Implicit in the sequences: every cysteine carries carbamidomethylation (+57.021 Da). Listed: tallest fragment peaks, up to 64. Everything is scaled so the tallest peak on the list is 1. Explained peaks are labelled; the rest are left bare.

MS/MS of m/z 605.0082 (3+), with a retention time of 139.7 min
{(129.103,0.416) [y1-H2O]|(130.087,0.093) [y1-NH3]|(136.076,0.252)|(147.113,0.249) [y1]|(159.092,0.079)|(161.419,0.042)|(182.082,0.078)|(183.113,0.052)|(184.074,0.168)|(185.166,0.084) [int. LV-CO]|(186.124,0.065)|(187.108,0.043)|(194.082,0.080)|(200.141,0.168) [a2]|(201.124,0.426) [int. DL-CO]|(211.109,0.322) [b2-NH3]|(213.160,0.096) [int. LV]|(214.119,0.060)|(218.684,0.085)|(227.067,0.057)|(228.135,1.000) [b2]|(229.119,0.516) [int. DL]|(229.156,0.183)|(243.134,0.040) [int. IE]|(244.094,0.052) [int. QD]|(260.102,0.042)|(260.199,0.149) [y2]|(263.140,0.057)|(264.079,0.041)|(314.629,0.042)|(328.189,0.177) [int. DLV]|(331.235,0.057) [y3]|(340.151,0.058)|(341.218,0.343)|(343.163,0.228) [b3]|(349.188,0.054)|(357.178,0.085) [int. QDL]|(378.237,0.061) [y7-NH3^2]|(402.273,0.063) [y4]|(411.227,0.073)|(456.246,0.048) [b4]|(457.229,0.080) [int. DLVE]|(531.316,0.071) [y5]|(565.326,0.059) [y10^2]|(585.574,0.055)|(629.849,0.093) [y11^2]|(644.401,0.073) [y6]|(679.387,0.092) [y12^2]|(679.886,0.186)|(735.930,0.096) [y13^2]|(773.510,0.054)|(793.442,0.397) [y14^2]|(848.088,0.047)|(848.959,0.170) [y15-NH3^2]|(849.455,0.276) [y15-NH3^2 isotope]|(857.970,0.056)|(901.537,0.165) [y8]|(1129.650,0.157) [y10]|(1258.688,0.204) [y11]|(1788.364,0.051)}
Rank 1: VQDLVEDIEKLEAALK
Certainty: 0.99
Modifications: none; Explained intensity: 72%; Bond coverage: 12 of 15; Protein: PH domain-containing protein (NEMVEDRAFT_v1g239456, A7RMV2); Residues: 207-222; Specificity: one end was not made by the enzyme; Order taken from the database: V1-Q2, D7-I8, E9-K10

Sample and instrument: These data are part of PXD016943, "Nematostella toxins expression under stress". The sample under study is from Nematostella vectensis. Sample conditions: material: whole polyps (3 females pooled); strain: North Carolina population; treatment: control (20 °C, normal conditions). Cleaved with trypsin. The instrument was Q Exactive, and the fragmentation method was HCD.